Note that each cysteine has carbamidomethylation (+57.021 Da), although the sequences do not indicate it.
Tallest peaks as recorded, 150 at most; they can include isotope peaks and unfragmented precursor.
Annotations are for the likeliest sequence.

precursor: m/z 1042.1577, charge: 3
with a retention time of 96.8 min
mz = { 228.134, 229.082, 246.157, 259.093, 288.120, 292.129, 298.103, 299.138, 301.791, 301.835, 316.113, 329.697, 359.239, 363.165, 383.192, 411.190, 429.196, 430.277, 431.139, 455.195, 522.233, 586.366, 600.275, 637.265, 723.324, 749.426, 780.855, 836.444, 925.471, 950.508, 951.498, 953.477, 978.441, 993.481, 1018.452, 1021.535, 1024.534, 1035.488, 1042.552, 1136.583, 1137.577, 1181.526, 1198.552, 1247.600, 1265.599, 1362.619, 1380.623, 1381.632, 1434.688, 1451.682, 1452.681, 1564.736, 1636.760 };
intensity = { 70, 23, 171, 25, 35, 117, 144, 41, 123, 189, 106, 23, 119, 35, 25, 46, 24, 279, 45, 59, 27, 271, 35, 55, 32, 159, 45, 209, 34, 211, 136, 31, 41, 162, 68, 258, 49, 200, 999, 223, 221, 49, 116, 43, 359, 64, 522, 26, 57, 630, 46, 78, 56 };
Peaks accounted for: 228.134 (b2), 246.157 (y2), 292.129 (internal QY), 298.103 (internal ADE-H2O), 316.113 (internal ADE), 359.239 (y3), 363.165 (internal AQY), 429.196 (internal LADE), 430.277 (y4), 431.139 (internal ADED), 455.195 (internal QYY), 522.233 (b4), 586.366 (y6), 723.324 (b6), 749.426 (y7), 950.508 (y9), 1018.452 (b9-NH3), 1021.535 (y10), 1035.488 (b9), 1136.583 (y11), 1137.577 (y11 iso1), 1181.526 (b10-NH3), 1198.552 (b10), 1247.600 (y12-H2O), 1265.599 (y12), 1362.619 (y13-H2O), 1380.623 (y13), 1381.632 (y13 iso1), 1451.682 (y14), 1452.681 (y14 iso1), 1564.736 (y15)
ID: LNFM[+15.9949]NSLAQYYQALADEDANSYGVAIAR (99%)
Mods: oxidation on M4; Calculated mass: 3123.4608 Da; Explained intensity: 66%; Bonds covered: 17 of 27; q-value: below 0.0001; Organism: Sordaria macrospora; Order not fixed by the main ion series: L1-N2, F3-M4, N5-S6, L7-Q9, Y11-A13, N20-S21, G23-V24, A27-R28

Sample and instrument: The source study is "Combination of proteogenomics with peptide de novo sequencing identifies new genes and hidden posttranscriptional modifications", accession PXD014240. The material is from Sordaria macrospora. The protein sample was treated with trypsin for digestion.